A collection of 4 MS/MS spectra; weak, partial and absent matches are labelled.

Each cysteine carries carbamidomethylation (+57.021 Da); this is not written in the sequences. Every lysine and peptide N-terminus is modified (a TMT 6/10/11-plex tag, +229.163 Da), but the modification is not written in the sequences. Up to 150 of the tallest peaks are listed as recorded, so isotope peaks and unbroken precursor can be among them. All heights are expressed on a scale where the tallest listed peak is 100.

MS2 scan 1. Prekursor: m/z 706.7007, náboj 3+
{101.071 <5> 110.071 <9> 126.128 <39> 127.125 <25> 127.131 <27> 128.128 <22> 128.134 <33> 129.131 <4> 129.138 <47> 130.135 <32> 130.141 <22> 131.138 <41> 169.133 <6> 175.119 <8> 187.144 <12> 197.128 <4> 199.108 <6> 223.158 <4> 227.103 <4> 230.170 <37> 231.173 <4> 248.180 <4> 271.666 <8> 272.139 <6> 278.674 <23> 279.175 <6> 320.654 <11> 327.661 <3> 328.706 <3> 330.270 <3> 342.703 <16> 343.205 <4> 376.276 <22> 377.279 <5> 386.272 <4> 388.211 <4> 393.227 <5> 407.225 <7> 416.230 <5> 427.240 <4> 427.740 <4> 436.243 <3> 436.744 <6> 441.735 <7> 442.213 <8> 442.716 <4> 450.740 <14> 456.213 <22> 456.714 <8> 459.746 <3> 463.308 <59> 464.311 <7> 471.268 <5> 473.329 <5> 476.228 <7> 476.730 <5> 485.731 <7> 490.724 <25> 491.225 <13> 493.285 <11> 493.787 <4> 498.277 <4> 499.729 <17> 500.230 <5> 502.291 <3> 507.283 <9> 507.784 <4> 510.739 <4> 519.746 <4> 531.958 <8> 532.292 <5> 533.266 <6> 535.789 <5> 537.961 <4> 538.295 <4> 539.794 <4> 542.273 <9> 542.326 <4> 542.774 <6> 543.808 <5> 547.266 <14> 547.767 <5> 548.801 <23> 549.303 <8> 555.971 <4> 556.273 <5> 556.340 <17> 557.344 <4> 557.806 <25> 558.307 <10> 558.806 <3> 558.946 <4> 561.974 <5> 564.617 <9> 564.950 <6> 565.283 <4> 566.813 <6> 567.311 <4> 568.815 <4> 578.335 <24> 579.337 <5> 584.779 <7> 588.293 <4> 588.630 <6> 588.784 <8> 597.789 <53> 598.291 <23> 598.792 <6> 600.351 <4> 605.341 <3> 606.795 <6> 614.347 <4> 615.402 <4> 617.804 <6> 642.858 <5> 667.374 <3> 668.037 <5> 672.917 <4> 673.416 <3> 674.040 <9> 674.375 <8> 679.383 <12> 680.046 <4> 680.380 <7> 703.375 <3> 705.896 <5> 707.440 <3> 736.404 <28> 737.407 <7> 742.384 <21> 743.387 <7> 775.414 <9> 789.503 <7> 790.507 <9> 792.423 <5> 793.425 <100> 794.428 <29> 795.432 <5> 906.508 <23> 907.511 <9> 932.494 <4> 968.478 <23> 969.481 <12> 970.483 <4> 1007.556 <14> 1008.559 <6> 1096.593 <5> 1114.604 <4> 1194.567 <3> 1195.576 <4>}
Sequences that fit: {"RST(ph)QESLTIGGTDSK": "60%", "RS(ph)TQESLTIGGTDSK": "40%"}
The peaks do not settle the modification site.
Measured neutral mass: 2117.080 Da
Ions assigned, assuming the first:
- imm. Q, 101.071
- reporter ion, 126.128
- reporter ion, 127.125
- reporter ion, 127.131
- reporter ion, 128.128
- reporter ion, 128.134
- reporter ion, 129.131
- reporter ion, 129.138
- reporter ion, 130.135
- reporter ion, 130.141
- reporter ion, 131.138
- cleaved tag, 230.170
- cleaved tag M+1, 231.173
- b3-H3PO4++, 278.674
- b3-H3PO4++ M+1, 279.175
- b3++, 327.661
- b4-H3PO4++, 342.703
- b4-H3PO4++ M+1, 343.205
- y1, 376.276
- y1 M+1, 377.279
- b1, 386.272
- y6-H2O++, 388.211
- b5-H3PO4++, 407.225
- b6-H3PO4++, 450.740
- b5++, 456.213
- b5++ M+1, 456.714
- y2, 463.308
- y2 M+1, 464.311
- b6-H2O++, 490.724
- b6-H2O++ M+1, 491.225
- b6++, 499.729
- b6++ M+1, 500.230
- b7-H3PO4++, 507.283
- b7-H3PO4++ M+1, 507.784
- b7-H2O++, 547.266
- b7-H2O++ M+1, 547.767
- b7++, 556.273
- b3-H3PO4, 556.340
- b3-H3PO4 M+1, 557.344
- b8-H3PO4++, 557.806
- b8-H3PO4++ M+1, 558.307
- b8-H3PO4++ M+2, 558.806
- y3, 578.335
- y3 M+1, 579.337
- b8-H2O++, 597.789
- b8-H2O++ M+1, 598.291
- b8-H2O++ M+2, 598.792
- b8++, 606.795
- b9-H3PO4++, 614.347
- b10-H3PO4++, 642.858
- precursor-H3PO4+++, 674.040
- precursor-H3PO4+++ M+1, 674.375
- y4, 679.383
- y4 M+1, 680.380
- y5, 736.404
- y5 M+1, 737.407
- y6-H2O, 775.414
- y6, 793.425
- y6 M+1, 794.428
- y6 M+2, 795.432
- y7, 906.508
- y7 M+1, 907.511
- y8, 1007.556
- y8 M+1, 1008.559
- b8-H3PO4, 1114.604
- b8-H2O, 1194.567
- b8-H2O M+1, 1195.576

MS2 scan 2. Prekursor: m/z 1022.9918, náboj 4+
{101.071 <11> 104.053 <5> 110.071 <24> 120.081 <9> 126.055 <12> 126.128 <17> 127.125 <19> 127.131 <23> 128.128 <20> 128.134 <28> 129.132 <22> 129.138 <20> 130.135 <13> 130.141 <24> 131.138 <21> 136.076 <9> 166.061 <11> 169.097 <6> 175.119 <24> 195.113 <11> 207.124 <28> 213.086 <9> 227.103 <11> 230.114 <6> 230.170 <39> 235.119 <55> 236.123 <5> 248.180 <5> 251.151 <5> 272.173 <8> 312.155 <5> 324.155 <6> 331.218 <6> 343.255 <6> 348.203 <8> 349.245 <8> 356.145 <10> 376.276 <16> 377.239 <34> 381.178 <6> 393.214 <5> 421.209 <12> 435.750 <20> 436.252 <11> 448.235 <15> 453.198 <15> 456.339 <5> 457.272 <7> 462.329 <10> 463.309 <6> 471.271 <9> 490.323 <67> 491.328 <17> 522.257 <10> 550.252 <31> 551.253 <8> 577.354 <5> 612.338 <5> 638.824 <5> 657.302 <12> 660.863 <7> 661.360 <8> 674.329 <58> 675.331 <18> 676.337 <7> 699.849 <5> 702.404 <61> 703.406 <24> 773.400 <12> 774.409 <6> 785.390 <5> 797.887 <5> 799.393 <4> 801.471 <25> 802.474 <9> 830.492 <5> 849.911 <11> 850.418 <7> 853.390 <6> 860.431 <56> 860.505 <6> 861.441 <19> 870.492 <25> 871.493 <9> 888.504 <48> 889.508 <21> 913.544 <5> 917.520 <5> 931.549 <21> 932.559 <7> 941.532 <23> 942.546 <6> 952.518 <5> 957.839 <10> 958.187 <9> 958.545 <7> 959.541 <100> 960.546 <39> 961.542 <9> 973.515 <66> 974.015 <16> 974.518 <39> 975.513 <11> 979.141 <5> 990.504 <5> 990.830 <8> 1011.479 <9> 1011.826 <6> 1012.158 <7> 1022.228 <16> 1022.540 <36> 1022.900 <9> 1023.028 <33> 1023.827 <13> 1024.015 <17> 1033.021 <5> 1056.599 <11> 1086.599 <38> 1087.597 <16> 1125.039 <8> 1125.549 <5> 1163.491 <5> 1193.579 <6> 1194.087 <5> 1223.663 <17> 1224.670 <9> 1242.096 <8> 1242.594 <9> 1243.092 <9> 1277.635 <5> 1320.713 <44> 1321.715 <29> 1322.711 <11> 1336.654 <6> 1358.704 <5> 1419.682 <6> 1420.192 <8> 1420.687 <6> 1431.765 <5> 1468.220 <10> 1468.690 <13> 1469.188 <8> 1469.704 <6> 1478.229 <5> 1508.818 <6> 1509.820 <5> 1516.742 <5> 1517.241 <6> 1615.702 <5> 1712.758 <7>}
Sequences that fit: {"FLPDVSAPPPEEPHS(ph)DSEGAGSGAQPHLLSVPELCR": "55%", "FLPDVSAPPPEEPHSDS(ph)EGAGSGAQPHLLSVPELCR": "30%", "FLPDVSAPPPEEPHSDSEGAGS(ph)GAQPHLLSVPELCR": "15%"}
The peaks do not settle the modification site.
Measured neutral mass: 4087.938 Da
Ions assigned, assuming the first:
- imm. Q, 101.071
- imm. H, 110.071
- imm. F, 120.081
- reporter ion, 126.128
- reporter ion, 127.125
- reporter ion, 127.131
- reporter ion, 128.128
- reporter ion, 128.134
- reporter ion, 129.132
- reporter ion, 129.138
- reporter ion, 130.135
- reporter ion, 130.141
- reporter ion, 131.138
- int(AP), 169.097
- y1, 175.119
- int(PP), 195.113
- int(PH-CO), 207.124
- int(PD), 213.086
- int(PE), 227.103
- cleaved tag, 230.170
- int(PH), 235.119
- int(PH) M+1, 236.123
- int(HL), 251.151
- int(PDV), 312.155
- int(PPE), 324.155
- int(PHL), 348.203
- a1, 349.245
- int(PEE), 356.145
- b1, 377.239
- int(PPPE), 421.209
- y3, 448.235
- int(PPEE), 453.198
- a2, 462.329
- b2, 490.323
- b2 M+1, 491.328
- int(PPPEE), 550.252
- int(PPPEE) M+1, 551.253
- y10++, 612.338
- y5-NH3, 657.302
- y11++, 660.863
- y11++ M+1, 661.360
- y5, 674.329
- y5 M+1, 675.331
- y5 M+2, 676.337
- b4, 702.404
- b4 M+1, 703.406
- y6, 773.400
- y6 M+1, 774.409
- b5, 801.471
- b5 M+1, 802.474
- y7, 860.431
- a6, 860.505
- y7 M+1, 861.441
- b6-H2O, 870.492
- b6-H2O M+1, 871.493
- b6, 888.504
- b6 M+1, 889.508
- a7, 931.549
- a7 M+1, 932.559
- b7-H2O, 941.532
- b7, 959.541
- b7 M+1, 960.546
- b7 M+2, 961.542
- y8, 973.515
- y8 M+1, 974.518
- y8 M+2, 975.513
- y20++, 1033.021
- b8, 1056.599
- y9, 1086.599
- y9 M+1, 1087.597
- y22-H3PO4++, 1125.039
- y22-H3PO4++ M+1, 1125.549
- y10, 1223.663
- y10 M+1, 1224.670
- y24-H3PO4++, 1242.096
- y24-H3PO4++ M+1, 1242.594
- y24-H3PO4++ M+2, 1243.092
- y11, 1320.713
- y11 M+1, 1321.715
- y11 M+2, 1322.711

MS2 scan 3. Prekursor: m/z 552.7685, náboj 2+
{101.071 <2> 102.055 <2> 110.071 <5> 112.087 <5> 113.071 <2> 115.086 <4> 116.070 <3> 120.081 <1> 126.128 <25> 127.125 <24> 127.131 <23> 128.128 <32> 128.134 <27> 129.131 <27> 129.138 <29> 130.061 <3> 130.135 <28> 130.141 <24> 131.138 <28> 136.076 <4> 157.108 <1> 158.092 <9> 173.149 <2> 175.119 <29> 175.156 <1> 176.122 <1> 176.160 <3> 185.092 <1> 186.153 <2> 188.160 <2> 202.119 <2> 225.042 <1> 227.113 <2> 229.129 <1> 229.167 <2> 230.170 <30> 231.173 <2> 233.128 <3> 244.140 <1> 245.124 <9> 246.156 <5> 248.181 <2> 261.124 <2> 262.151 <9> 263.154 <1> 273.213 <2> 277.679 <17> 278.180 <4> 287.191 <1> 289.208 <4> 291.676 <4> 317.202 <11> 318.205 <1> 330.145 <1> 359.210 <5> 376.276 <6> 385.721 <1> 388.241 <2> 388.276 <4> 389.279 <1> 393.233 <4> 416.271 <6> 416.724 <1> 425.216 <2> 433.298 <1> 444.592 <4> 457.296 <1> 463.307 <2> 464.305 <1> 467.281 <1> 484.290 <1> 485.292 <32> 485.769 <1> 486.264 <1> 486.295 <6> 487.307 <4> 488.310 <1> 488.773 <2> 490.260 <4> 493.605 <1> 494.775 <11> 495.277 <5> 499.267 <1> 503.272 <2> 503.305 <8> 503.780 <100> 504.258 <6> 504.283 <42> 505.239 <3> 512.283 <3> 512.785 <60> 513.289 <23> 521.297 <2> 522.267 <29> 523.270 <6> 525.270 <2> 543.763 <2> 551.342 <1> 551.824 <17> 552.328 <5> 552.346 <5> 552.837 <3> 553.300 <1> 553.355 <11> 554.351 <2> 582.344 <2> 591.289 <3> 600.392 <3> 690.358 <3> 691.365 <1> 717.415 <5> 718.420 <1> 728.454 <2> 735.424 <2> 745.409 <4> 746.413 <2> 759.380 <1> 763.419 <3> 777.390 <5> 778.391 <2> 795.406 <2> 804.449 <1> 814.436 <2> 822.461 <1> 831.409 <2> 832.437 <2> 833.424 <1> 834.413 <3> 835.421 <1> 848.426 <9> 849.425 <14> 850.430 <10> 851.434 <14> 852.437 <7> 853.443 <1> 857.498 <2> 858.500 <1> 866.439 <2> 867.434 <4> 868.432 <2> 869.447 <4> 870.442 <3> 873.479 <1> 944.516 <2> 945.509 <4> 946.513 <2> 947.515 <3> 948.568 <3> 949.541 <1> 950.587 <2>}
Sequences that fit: {"SVS(ph)PYSR": "99%"}
Bond coverage: 6 of 6
Measured neutral mass: 1103.522 Da
Ions assigned:
- imm. R-NH3, 112.087
- reporter ion, 126.128
- reporter ion, 127.125
- reporter ion, 127.131
- reporter ion, 128.128
- reporter ion, 128.134
- reporter ion, 129.131
- reporter ion, 129.138
- reporter ion, 130.135
- reporter ion, 130.141
- reporter ion, 131.138
- imm. Y, 136.076
- y1-H2O, 157.108
- y1-NH3, 158.092
- y1, 175.119
- y1 M+1, 176.122
- cleaved tag, 230.170
- cleaved tag M+1, 231.173
- int(PY-CO), 233.128
- y2-H2O, 244.140
- y2-NH3, 245.124
- int(PY), 261.124
- y2, 262.151
- y2 M+1, 263.154
- a1, 289.208
- b1, 317.202
- b1 M+1, 318.205
- a2, 388.276
- a2 M+1, 389.279
- b2, 416.271
- y3, 425.216
- b3-H3PO4, 485.292
- b3-H3PO4 M+1, 486.295
- precursor-H3PO4++, 503.780
- y4-H2O, 504.258
- precursor-H3PO4++ M+1, 504.283
- y4-NH3, 505.239
- y4, 522.267
- y4 M+1, 523.270
- precursor-H2O++, 543.763
- b4-H3PO4, 582.344
- y5-H3PO4, 591.289
- y6-H3PO4, 690.358
- y6-H3PO4 M+1, 691.365
- b5-H3PO4, 745.409
- b5-H3PO4 M+1, 746.413
- b6-H3PO4, 832.437

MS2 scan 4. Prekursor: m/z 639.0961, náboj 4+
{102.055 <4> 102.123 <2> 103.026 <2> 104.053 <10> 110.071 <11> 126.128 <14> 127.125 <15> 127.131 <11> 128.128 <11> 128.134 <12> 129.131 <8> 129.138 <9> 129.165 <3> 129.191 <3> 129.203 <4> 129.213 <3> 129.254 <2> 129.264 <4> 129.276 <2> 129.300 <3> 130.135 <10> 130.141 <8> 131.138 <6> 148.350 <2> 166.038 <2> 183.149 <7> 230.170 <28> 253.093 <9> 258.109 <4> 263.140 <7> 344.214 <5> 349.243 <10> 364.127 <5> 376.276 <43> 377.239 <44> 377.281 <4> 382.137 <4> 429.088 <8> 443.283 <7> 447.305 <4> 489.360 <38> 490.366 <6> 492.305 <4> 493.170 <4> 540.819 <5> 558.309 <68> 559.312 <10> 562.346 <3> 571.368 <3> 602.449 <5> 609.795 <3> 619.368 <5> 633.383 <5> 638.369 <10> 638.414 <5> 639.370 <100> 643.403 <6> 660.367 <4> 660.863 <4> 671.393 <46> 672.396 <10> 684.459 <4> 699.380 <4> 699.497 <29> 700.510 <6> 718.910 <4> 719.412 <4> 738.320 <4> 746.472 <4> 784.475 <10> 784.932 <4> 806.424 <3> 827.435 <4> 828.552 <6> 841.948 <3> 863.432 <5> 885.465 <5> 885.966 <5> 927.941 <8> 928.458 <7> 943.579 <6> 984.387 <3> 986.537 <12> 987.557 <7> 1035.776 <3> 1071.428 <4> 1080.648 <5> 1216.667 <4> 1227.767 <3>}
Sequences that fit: {"NVDLLSDMVQEHDEPILK": "99%"}
Bond coverage: 16 of 17
Measured neutral mass: 2552.355 Da
Ions assigned:
- imm. E, 102.055
- imm. M, 104.053
- imm. H, 110.071
- reporter ion, 126.128
- reporter ion, 127.125
- reporter ion, 127.131
- reporter ion, 128.128
- reporter ion, 128.134
- reporter ion, 129.131
- reporter ion, 129.138
- reporter ion, 130.135
- reporter ion, 130.141
- reporter ion, 131.138
- cleaved tag, 230.170
- int(HD), 253.093
- int(QE), 258.109
- b1, 344.214
- int(EHD-H2O), 364.127
- y1, 376.276
- y1 M+1, 377.281
- int(EHD), 382.137
- b2, 443.283
- y2, 489.360
- y2 M+1, 490.366
- y7++, 540.819
- b3, 558.309
- b3 M+1, 559.312
- y3, 602.449
- a4, 643.403
- y9-H2O++, 660.367
- y9-NH3++, 660.863
- b4, 671.393
- b4 M+1, 672.396
- y4, 699.497
- y10++, 718.910
- y10++ M+1, 719.412
- b5, 784.475
- y5, 828.552
- y12++, 841.948
- b13++, 863.432
- y13++, 885.465
- y13++ M+1, 885.966
- b14++, 927.941
- y6, 943.579
- b7, 986.537
- y7, 1080.648
- b9, 1216.667

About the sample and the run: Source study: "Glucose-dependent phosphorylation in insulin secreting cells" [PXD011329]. The sample was obtained from Rattus norvegicus. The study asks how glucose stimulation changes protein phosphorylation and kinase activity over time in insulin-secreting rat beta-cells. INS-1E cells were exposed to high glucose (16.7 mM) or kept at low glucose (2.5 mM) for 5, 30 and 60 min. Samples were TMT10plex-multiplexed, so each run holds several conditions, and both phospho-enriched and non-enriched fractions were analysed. Proteolysis was carried out with trypsin. Measurements were performed with LTQ Orbitrap Elite as the instrument.